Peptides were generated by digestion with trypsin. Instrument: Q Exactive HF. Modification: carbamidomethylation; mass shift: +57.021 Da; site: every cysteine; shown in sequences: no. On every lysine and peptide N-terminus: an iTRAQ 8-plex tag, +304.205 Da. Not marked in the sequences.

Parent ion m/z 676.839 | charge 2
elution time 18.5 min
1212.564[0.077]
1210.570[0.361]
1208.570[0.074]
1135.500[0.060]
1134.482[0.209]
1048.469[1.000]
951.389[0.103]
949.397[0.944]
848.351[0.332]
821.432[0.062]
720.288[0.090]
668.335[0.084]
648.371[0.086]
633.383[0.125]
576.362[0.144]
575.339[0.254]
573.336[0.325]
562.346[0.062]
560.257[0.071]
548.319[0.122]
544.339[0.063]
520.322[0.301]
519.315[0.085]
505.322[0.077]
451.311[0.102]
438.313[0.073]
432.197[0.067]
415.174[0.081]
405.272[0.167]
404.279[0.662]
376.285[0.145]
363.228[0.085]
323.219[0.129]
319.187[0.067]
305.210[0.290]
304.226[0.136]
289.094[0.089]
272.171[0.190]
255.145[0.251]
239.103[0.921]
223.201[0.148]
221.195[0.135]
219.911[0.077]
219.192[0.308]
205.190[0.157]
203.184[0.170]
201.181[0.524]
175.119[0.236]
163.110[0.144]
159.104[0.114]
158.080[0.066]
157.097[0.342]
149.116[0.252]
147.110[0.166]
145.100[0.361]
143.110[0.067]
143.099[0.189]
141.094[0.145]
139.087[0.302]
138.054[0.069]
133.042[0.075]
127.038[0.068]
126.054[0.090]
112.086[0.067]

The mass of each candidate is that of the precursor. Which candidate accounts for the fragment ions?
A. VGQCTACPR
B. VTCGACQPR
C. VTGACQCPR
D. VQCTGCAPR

VTGACQCPR, listed as C. Matched b and y ions by option: 5 for A, 7 for B, 11 for C and 5 for D.

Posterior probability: 99%
Ions assigned: y1 = 175.119; y2 = 272.171; y3 = 432.197; y4 = 560.257; y5 = 720.288; y7 = 848.351; y8 = 949.397; b1 = 404.279; b2 = 505.322; b3 = 562.346; b4 = 633.383; y2-NH3 = 255.145; y3-NH3 = 415.174; b3-H2O = 544.339; a1 = 376.285; prec-NH3²⁺ = 668.335; internal GAC = 289.094; imm. R-NH3 = 112.086; imm. C(cam) = 133.042; cleaved tag = 305.210